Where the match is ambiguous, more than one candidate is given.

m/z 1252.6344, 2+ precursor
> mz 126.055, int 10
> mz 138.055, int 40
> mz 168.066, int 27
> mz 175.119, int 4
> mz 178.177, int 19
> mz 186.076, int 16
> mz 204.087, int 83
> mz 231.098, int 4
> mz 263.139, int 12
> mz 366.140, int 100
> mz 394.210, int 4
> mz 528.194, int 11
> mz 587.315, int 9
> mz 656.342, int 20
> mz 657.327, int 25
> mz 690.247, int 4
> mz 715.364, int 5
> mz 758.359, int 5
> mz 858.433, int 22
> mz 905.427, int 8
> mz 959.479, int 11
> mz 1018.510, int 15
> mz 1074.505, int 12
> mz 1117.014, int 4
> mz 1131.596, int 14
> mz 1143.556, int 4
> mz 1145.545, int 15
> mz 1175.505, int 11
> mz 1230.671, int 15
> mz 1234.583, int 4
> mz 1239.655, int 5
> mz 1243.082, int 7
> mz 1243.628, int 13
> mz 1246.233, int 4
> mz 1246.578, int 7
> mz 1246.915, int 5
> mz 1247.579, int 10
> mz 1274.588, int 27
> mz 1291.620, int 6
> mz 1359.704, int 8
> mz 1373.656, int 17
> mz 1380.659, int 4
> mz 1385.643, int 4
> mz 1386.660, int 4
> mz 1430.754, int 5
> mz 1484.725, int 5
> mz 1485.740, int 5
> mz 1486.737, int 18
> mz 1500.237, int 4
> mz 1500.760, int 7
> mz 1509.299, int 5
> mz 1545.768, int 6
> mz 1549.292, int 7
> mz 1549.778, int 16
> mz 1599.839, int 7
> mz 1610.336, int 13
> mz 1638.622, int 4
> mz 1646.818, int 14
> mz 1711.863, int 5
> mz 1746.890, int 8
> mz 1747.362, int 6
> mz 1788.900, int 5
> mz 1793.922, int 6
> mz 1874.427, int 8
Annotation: 1274.59: y(12); 657.33: y(6)-NH3; 858.43: y(8); 656.34: y(6)-H2O; 1486.74: y(14); 1373.66: y(13); 1018.51: b(9); 1145.55: y(11); 1230.67: b(11); 1646.82: b(15); 1131.60: b(10); 1243.63: parent-H2O++; 1074.51: y(10); 959.48: y(9); 587.32: y(5); 905.43: b(8); 1746.89: y(16); 1359.70: b(12); 1599.84: y(15); 1545.77: b(14); 758.36: b(7); 1430.75: b(13); 175.12: y(1)
Top hit: IGQ[Deamidated]ESLEFILVQ[Deamidated]ADTPSSPSIDR (90%)
Modifications: deamidation on Q3 and deamidation on Q12 | Chemical formula: C109H174N26O41 | Backbone bonds with an ion: 11 of 22 | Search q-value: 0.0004 | Organism: Mus musculus

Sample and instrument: Experimental condition: organism: Mus musculus; material: brain; treatment: sialidase. Cleaved with trypsin. Which instrument and fragmentation? Orbitrap Fusion Lumos and HCD.